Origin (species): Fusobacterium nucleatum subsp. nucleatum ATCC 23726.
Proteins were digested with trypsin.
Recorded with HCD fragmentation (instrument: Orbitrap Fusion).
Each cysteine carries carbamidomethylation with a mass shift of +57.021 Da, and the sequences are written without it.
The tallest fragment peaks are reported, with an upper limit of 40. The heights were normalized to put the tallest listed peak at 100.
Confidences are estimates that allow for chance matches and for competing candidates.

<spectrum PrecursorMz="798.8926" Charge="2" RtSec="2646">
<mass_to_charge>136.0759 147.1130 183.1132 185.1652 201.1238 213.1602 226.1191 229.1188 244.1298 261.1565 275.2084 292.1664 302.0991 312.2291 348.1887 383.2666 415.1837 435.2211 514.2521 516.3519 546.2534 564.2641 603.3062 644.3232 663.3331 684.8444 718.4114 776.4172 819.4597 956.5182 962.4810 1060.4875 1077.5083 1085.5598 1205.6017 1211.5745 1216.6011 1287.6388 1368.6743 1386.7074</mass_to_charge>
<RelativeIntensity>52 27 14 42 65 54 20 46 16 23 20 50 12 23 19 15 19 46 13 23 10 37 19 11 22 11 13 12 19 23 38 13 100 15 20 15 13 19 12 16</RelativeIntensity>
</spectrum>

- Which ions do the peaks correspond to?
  [(136.08, "imm. Y"), (147.11, "y1"), (185.17, "internal-LV-CO"), (201.12, "a2"), (213.16, "internal-LV"), (229.12, "b2"), (244.13, "y2-NH3"), (261.16, "y2"), (292.17, "internal-YK"), (302.10, "internal-N[+0.9840]GE"), (348.19, "y3"), (415.18, "internal-N[+0.9840]GEL"), (435.22, "y4"), (546.25, "y5-H2O"), (564.26, "y5"), (603.31, "y11^2"), (663.33, "y6"), (684.84, "y12^2"), (776.42, "y7"), (962.48, "y9"), (1060.49, "y10-NH3"), (1077.51, "y10"), (1205.60, "y11"), (1368.67, "y12")]

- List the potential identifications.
  * EVYKN[+0.9840]GELVESSNK - firm